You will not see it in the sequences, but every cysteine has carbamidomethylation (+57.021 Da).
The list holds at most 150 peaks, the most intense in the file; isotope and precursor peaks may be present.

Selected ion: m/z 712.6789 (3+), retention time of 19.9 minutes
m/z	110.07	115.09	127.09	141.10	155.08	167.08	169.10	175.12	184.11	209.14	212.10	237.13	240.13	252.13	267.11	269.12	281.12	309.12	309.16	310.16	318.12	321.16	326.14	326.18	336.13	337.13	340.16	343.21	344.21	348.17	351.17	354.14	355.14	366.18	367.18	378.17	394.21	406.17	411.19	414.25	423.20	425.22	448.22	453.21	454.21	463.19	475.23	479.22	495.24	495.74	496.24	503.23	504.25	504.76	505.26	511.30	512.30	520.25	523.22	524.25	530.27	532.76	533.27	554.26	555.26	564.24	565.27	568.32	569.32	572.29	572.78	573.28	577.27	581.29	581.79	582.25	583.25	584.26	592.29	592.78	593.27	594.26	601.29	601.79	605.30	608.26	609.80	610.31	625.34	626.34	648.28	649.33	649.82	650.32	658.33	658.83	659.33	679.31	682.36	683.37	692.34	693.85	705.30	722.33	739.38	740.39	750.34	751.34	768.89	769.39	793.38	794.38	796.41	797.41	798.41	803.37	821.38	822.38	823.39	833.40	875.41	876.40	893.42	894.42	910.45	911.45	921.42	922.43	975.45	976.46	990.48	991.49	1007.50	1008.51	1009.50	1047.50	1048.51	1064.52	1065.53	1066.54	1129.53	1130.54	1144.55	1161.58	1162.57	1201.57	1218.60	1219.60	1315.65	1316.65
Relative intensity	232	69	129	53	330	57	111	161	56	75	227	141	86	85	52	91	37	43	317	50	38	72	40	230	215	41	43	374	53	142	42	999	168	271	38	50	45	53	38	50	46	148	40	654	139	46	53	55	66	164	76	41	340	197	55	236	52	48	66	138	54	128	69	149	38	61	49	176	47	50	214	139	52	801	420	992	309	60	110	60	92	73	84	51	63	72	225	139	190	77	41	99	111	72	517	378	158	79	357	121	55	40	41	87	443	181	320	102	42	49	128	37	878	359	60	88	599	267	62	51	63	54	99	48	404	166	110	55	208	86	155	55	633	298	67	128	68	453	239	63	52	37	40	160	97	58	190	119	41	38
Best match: SEHVEPAAPGPGPNGGGGGPAPAR (almost certain)
PTMs: none; Formula: C90H138N30O31; Calculated monoisotopic mass: 2135.0144 Da; Mass error: +0.2 ppm; Cleavages seen: 20 of 23; Measured neutral mass: 2135.015 Da
Peak identities: 110.07 (imm H) | 127.09 (internal PG-CO) | 141.10 (internal PA-CO) | 155.08 (internal PG) | 169.10 (internal PA) | 175.12 (y1) | 184.11 (internal PN-CO) | 209.14 (internal HV-CO) | 212.10 (internal PN) | 237.13 (internal HV) | 240.13 (internal PAA) | 252.13 (internal PGP) | 267.11 (internal EH) | 269.12 (internal GPN) | 309.16 (internal PGPG) | 310.16 (internal PGPG M+1) | 326.14 (a3) | 326.18 (y3-NH3) | 336.13 (b3-H2O) | 337.13 (b3-H2O M+1) | 340.16 (b6^2) | 343.21 (y3) | 344.21 (y3 M+1) | 348.17 (internal EHV-H2O) | 354.14 (b3) | 355.14 (b3 M+1) | 366.18 (internal EHV) | 367.18 (internal EHV M+1) | 394.21 (internal PAAPG) | 411.19 (b8^2) | 414.25 (y4) | 423.20 (internal PGPNG) | 425.22 (a4) | 453.21 (b4) | 454.21 (b4 M+1) | 479.22 (b10-H2O^2) | 495.74 (y12-NH3^2) | 496.24 (y12-NH3^2 M+1) | 504.25 (y12^2) | 504.76 (y12^2 M+1) | 505.26 (y12^2 M+2) | 511.30 (y5) | 520.25 (internal PGPGPN) | 524.25 (y13-NH3^2) | 532.76 (y13^2) | 533.27 (y13^2 M+1) | 554.26 (a5) | 555.26 (a5 M+1) | 564.24 (b5-H2O) | 565.27 (b12^2) | 568.32 (y6) | 569.32 (y6 M+1) | 572.78 (y14-NH3^2) | 573.28 (y14-NH3^2 M+1) | 581.29 (y14^2) | 581.79 (y14^2 M+1) | 582.25 (b5) | 583.25 (b5 M+1) | 601.29 (y15-NH3^2) | 601.79 (y15-NH3^2 M+1) | 609.80 (y15^2) | 610.31 (y15^2 M+1) | 625.34 (y7) | 626.34 (y7 M+1) | 649.82 (y16-NH3^2) | 650.32 (y16-NH3^2 M+1) | 658.33 (y16^2) | 658.83 (y16^2 M+1) | 659.33 (y16^2 M+2) | 679.31 (b6) | 682.36 (y8) | 683.37 (y8 M+1) | 693.85 (y17^2) | 739.38 (y9) | 740.39 (y9 M+1) | 750.34 (b7) | 751.34 (b7 M+1) | 793.38 (a8) | 794.38 (a8 M+1) | 796.41 (y10) | 797.41 (y10 M+1) | 798.41 (y10 M+2) | 803.37 (b8-H2O) | 821.38 (b8) | 822.38 (b8 M+1) | 823.39 (b8 M+2) | 893.42 (y11-NH3) | 910.45 (y11) | 911.45 (y11 M+1) | 975.45 (b10) | 976.46 (b10 M+1) | 990.48 (y12-NH3) | 991.49 (y12-NH3 M+1) | 1007.50 (y12) | 1008.51 (y12 M+1) | 1009.50 (y12 M+2) | 1047.50 (y13-NH3) | 1048.51 (y13-NH3 M+1) | 1064.52 (y13) | 1065.53 (y13 M+1) | 1066.54 (y13 M+2) | 1129.53 (b12) | 1130.54 (b12 M+1) | 1144.55 (y14-NH3) | 1161.58 (y14) | 1162.57 (y14 M+1) | 1201.57 (y15-NH3) | 1218.60 (y15) | 1219.60 (y15 M+1) | 1315.65 (y16) | 1316.65 (y16 M+1)

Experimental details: Tandem mass spectra were obtained by HCD. Source: synthetic peptides.